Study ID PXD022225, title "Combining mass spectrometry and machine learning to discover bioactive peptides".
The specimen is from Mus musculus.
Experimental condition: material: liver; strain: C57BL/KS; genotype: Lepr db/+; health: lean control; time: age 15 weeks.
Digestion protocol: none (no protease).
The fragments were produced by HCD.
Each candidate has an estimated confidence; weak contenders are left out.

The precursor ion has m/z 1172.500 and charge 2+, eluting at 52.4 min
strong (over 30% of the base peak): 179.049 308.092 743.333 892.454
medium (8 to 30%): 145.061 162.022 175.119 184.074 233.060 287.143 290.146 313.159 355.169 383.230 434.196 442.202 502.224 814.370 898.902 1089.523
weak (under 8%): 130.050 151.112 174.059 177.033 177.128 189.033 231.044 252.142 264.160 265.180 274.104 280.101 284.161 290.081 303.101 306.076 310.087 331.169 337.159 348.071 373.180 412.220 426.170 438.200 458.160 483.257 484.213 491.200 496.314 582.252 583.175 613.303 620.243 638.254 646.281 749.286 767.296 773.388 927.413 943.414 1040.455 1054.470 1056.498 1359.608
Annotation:
y(1) +R: 175.12
y(2) +D: 290.15
y(4) +PD: 502.22
y(6) +GS: 646.28
y(7) +P: 743.33
y(8) +A: 814.37
y(9) +E: 943.41
y(10) +L: 1056.50
y(13) +SSE: 1359.61
y(18)++: 898.90
y(19)++ +G: 927.41
b(1) +[Acetyl]-M: 174.06
b(2) +E: 303.10
y(4)-H2O: 484.21
internal GES: 274.10
internal PGPGE: 438.20
Top hit: [Acetyl]-METSGPGPGESSELEAPGSPDDR
Assignment confidence: 99%
Modifications: acetylation on the N-terminus
Share of listed intensity explained: 28%
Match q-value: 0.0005
Protein match: Transmembrane protein 242 (Tmem242, Q8VCR3)
Position in protein: 1-23
Species: Mus musculus